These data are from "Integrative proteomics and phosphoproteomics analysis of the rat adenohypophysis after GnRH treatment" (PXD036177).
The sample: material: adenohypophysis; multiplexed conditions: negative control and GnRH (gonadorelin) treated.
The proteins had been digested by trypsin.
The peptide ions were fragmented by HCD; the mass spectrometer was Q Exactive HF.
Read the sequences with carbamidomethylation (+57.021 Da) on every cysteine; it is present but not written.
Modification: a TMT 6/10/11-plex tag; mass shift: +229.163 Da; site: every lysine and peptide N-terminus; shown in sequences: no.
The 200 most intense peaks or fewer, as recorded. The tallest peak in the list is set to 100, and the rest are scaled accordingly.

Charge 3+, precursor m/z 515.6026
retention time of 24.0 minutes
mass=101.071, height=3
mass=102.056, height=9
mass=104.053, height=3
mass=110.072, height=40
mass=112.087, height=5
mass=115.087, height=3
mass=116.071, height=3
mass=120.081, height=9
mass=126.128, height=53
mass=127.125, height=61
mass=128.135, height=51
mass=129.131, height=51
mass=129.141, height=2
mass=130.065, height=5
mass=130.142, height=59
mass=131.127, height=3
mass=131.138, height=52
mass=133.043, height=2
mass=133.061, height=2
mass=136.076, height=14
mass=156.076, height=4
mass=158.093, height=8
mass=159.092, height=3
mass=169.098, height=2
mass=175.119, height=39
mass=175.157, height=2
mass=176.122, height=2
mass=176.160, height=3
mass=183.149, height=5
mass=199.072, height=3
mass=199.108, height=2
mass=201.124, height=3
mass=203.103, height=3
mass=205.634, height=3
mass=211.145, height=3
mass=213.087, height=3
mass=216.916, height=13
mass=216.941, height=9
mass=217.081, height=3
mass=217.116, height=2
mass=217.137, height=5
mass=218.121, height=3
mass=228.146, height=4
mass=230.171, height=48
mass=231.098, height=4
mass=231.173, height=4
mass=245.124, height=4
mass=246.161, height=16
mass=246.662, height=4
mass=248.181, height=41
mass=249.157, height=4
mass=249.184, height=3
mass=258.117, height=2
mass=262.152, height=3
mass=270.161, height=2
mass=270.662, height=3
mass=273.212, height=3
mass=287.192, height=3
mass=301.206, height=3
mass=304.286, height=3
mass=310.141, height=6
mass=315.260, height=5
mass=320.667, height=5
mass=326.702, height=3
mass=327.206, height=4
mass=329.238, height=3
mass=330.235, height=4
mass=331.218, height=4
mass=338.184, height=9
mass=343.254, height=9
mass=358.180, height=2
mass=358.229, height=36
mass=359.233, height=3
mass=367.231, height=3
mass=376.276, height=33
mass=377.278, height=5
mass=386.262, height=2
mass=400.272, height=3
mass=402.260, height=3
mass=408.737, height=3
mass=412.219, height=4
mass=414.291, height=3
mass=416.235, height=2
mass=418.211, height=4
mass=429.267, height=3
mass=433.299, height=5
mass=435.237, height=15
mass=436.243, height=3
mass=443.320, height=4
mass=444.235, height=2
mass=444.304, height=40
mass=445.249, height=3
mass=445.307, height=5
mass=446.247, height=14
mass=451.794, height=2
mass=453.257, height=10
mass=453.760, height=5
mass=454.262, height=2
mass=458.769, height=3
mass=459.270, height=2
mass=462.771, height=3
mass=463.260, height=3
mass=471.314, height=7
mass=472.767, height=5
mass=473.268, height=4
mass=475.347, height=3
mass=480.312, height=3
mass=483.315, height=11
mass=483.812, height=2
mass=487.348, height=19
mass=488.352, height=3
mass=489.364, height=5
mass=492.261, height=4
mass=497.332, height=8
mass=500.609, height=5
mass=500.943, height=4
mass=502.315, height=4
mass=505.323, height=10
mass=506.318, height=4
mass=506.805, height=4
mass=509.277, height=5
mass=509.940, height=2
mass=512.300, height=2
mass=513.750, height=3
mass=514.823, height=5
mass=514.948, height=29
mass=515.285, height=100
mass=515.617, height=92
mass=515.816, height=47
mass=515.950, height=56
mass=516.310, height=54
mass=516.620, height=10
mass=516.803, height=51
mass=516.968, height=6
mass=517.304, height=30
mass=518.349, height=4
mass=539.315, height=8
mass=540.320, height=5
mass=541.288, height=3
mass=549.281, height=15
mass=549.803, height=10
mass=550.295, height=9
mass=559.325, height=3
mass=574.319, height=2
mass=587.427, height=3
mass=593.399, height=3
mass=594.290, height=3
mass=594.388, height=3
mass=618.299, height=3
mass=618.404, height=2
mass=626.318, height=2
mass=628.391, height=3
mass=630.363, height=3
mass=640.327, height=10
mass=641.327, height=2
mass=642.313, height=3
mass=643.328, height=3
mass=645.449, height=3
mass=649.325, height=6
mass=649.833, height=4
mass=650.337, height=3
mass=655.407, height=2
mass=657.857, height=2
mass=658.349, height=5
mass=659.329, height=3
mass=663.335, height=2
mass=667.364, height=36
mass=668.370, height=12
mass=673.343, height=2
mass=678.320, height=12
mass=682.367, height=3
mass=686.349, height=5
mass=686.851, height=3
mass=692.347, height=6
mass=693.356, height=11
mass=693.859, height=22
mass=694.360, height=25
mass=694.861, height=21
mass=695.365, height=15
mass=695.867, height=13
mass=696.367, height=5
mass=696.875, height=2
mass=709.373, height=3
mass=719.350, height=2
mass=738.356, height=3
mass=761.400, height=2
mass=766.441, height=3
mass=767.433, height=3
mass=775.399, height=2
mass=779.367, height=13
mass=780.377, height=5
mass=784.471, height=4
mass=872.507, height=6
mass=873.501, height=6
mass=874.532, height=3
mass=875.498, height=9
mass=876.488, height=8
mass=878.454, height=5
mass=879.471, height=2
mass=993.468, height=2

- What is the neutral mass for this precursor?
  The calculation (m/z − 1.00728) × 3 returns 1543.786 Da.

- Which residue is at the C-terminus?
  Arginine (R)

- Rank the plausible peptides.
  QPPDVTENPYR, 0.99

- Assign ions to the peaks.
  immonium Q = 101.071, immonium E = 102.056, immonium R-NH3 = 112.087, tag reporter = 126.128, tag reporter = 127.125, tag reporter = 128.135, tag reporter = 129.131, tag reporter = 129.141, tag reporter = 130.142, tag reporter = 131.138, immonium Y = 136.076, y1-NH3+ = 158.093, y1+ = 175.119, y1+ M+1 = 176.122, y3++ = 218.121, whole tag = 230.171, whole tag M+1 = 231.173, int PPD = 310.141, a1+ = 330.235, y2+ = 338.184, b1+ = 358.229, b1+ M+1 = 359.233, y3-NH3+ = 418.211, y3+ = 435.237, y3+ M+1 = 436.243, y4+ = 549.281, y10++ = 594.290, b4+ = 667.364, b4+ M+1 = 668.370, y5+ = 678.320, b5+ = 766.441, y6+ = 779.367, y6+ M+1 = 780.377, y8+ = 993.468

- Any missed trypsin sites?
  Zero.